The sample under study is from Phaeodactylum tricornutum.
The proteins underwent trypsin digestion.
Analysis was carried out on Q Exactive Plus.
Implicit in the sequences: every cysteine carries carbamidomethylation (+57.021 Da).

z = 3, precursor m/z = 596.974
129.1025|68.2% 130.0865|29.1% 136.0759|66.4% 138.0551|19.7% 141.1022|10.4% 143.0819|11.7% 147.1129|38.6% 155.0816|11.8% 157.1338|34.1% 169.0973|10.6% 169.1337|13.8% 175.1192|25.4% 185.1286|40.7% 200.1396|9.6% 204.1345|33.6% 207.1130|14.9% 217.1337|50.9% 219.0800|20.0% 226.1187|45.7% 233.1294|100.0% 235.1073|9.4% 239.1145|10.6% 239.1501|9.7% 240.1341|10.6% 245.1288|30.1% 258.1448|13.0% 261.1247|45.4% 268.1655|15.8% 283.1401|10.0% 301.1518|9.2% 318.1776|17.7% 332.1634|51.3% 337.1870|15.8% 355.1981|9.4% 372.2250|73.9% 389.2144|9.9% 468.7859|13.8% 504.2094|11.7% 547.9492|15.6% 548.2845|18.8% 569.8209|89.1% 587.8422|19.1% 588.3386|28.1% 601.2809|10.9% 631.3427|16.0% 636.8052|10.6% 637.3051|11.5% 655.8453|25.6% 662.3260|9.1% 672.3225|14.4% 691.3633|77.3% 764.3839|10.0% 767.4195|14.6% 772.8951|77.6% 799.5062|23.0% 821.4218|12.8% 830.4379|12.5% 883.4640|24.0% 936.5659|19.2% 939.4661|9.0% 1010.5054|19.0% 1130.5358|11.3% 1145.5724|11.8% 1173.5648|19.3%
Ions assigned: {"y10(2+)": 569.8209, "y14(2+)": 772.8951, "y13(2+)": 691.3633, "y3": 372.2250, "y1-H2O": 129.1025, "immonium Y": 136.0759, "internal PYA": 332.1634, "a2": 217.1337, "y1": 147.1129, "b2": 245.1288, "y1-NH3": 130.0865, "y12(2+)": 655.8453, "y8": 883.4640, "y15(3+) 13C": 548.2845, "y15(3+)": 547.9492, "y2-NH3": 258.1448, "y15(2+)": 821.4218, "internal PYAGD": 504.2094, "y14-NH3(2+)": 764.3839, "internal PGQ": 283.1401, "y3-NH3": 355.1981}
Interpretation: FPYAGDVRPGQQTPQK (near certain, 99%)
Mods: none | Molecular formula: C80H121N23O24 | Explained intensity: 49% | Bonds covered: 8 of 15 | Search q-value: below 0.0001 | Protein match: Uncharacterized protein (PTTT1_LOCUS30059, A0A8J9S7S2) | Protein positions: 30-45 | Measured neutral mass: 1787.900 Da | Order not shown by the fragments: G5-D6, V7-R8, P9-T13, P14-Q15